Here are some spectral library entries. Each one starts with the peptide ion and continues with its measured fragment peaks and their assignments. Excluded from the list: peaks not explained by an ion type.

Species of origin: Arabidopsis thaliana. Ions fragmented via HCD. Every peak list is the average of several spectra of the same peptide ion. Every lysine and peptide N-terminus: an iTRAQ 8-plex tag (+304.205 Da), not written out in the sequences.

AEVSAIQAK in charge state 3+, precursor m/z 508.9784
101.070 13 Q immonium
305.207 18 cleaved tag
376.247 61 b1
451.314 48 y1
477.296 15 a2
505.286 100 b2
522.349 30 y2
576.354 15 a3
604.357 62 b3
633.373 18 y3-NH3
673.377 66 b4-H2O
691.388 40 b4
744.410 19 b5-H2O
762.429 28 b5
How sure: very strong